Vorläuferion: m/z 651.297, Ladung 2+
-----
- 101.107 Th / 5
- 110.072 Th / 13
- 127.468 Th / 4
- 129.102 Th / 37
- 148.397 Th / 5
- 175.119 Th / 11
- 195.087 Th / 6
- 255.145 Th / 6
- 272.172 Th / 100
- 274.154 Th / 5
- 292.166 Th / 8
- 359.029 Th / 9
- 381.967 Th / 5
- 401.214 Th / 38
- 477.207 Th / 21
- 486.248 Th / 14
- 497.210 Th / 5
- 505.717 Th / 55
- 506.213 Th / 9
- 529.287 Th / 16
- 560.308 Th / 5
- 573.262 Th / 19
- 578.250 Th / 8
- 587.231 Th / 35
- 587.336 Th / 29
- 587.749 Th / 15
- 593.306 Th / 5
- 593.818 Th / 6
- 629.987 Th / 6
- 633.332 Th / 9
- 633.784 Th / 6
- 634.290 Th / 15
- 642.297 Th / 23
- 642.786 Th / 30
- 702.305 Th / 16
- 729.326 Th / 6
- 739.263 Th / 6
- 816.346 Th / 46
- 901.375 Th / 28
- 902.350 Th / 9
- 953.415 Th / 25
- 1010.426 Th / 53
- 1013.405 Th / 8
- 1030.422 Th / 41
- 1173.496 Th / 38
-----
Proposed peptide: KYGHNEGDEPR, probability 99%
PTMs: none
Formula: C54H80N18O20
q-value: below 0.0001
Protein match: oxoglutarate dehydrogenase (succinyl-transferring) (Celly_1820, F0RC09)
Location: 438-448
Peak annotations:
mz,ion
175.119,y1
272.172,y2
401.214,y3
573.262,y5
702.305,y6
816.346,y7
953.415,y8
477.207,y8++
1010.426,y9
505.717,y9++
1173.496,y10
292.166,b2
486.248,b4
729.326,b6
901.375,b8
1030.422,b9
255.145,y2-NH3
497.210,y9-NH3++
578.250,y10-H2O++
274.154,b2-H2O
1013.405,b9-NH3
101.107,a1
642.297,prec-H2O++
642.786,prec-NH3++
195.087,internal GH
110.072,H immonium

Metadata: Organisms in this study: Cellulophaga lytica and Pseudosulfitobacter pseudonitzschiae. Proteolytic enzyme: trypsin. Peptides were fragmented with HCD and the spectra were recorded on Orbitrap Exploris 480.